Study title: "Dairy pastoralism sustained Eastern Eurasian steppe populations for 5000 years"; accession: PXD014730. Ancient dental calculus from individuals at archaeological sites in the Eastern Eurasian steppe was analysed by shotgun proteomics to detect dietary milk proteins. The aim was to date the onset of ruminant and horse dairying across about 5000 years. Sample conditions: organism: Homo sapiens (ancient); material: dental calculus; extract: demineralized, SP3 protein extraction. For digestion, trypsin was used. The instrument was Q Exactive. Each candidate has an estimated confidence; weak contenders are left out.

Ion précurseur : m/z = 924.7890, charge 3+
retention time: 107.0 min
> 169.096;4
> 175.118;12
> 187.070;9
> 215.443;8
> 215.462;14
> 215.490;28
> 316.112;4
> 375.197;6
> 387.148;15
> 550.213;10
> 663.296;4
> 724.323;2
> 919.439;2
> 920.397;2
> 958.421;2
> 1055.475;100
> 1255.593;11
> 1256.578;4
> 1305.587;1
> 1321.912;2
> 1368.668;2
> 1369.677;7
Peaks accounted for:
  175.118 y1
  375.197 y3
  724.323 y6
  958.421 y8
  1055.475 y9
  1255.593 y11
  1368.668 y12
  187.070 b2
  316.112 b3
  387.148 b4
  550.213 b5
  663.296 b6
  920.397 b9
  1305.587 b13
  169.096 int(PA)
Candidate peptides:
- DAEAYLGEAVTNAVITVPAYFSDAER | 99%
Modifications: none
Error: +5.8 ppm
Intensity explained: 74%
Bonds covered: 14 of 25
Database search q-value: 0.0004
Residues the ladder does not order: D1-A2, G7-A9, V10-A13, T16-V17, A19-Y20, F21-D23, A24-E25